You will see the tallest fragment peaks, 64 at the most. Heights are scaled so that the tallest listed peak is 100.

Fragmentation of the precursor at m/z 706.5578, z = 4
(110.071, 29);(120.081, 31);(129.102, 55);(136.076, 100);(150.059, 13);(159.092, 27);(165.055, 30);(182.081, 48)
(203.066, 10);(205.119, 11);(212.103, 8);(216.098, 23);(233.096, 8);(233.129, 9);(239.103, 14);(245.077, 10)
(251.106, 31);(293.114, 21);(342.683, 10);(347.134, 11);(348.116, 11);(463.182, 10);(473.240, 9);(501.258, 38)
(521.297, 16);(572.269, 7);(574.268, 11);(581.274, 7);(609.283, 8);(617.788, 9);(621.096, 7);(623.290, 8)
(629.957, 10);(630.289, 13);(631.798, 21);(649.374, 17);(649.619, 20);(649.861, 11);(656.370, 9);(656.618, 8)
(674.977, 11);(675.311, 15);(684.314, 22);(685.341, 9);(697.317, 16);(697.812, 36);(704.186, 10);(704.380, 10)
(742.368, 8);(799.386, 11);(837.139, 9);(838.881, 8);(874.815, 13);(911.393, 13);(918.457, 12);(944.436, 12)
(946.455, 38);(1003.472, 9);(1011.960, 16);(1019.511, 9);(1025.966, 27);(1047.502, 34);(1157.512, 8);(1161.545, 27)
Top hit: RNLHYFNSDSFASHPNYPYSDEY
Estimated confidence: 90%
Could also be: none
PTMs: none
Elemental formula: C128H167N33O41
Matched intensity: 34%
Bonds covered: 9 of 22
From protein: Aldo-keto reductase family 1 member C3 (AKR1C3, P42330)
Species: Homo sapiens
Fragment matches:
110.071	imm(H)
120.081	imm(F)
136.076	imm(Y)
182.081	y(1)
293.114	y(2)-H2O
342.683	b(5)²⁺
463.182	int PYSD
473.240	b(7)²⁺
521.297	b(4)
574.268	b(9)²⁺
617.788	b(10)²⁺
629.957	b(16)³⁺
630.289	b(16)³⁺+i
684.314	b(17)³⁺
838.881	b(14)²⁺
944.436	b(16)²⁺
1025.966	b(17)²⁺
Likely interfering peptide: TGWRPGSGFTNTM, 2+, precursor 706.32. Ions: y(1) 150.059, y(2) 251.106, b(4) 501.258, b(7) 742.368, b(8) 799.386, y(9) 911.393, b(9) 946.455, b(10) 1047.502, b(11) 1161.545

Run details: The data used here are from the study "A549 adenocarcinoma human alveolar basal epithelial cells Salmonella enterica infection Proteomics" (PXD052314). Organisms in this study: Escherichia coli and Homo sapiens. Sample details: strain: A549; material: cells. Prep note: protease digestion skipped. Setup: Orbitrap Exploris 480, HCD.